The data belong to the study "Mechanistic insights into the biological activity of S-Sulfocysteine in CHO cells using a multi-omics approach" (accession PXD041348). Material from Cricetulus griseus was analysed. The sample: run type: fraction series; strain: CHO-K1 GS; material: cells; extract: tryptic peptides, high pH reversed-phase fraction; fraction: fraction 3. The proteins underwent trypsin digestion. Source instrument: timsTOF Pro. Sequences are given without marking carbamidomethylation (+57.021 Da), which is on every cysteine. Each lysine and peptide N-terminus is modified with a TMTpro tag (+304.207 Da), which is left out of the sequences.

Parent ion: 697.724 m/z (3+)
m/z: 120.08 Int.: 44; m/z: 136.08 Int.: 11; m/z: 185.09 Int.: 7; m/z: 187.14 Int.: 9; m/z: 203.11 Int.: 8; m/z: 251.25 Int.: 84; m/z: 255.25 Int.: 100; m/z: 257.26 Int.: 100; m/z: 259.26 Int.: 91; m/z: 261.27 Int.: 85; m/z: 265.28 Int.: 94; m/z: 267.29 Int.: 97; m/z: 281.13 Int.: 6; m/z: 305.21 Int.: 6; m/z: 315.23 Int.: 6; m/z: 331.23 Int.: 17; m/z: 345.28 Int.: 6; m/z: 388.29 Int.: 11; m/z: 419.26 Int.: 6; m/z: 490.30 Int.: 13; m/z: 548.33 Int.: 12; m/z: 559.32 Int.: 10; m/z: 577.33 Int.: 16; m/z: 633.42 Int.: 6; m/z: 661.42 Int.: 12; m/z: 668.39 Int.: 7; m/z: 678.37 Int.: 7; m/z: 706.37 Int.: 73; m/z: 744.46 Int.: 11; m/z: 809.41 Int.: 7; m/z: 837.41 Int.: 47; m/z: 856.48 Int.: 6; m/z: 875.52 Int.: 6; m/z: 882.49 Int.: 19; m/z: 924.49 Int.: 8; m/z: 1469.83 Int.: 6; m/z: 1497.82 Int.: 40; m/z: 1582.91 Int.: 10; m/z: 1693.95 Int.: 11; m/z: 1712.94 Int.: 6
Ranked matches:
- NASEMIDKLTLTF [0.99]
Modifications: only the fixed ones | Formula: C81[13C]14H157N17[15N]4O28S | Bond coverage: 7 of 12 | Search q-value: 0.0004 | From protein: ATP synthase subunit gamma (LOC100760824, G3GR61) | Position in protein: 263-275 | Protein's organism: Cricetulus griseus | Termini: one end was not made by the enzyme
Ions assigned: b1 +N at 419.26; b2 +A at 490.30; b3 +S at 577.33; b4 +E at 706.37; b5 +M at 837.41; b8 +IDK at 1497.82; b10^2 +LT at 856.48; b3-H2O at 559.32; b10-H2O at 1693.95; a4 at 678.37; a5 at 809.41; a8 at 1469.83; internal-IDK at 661.42; imm(F) at 120.08; tag ion at 305.21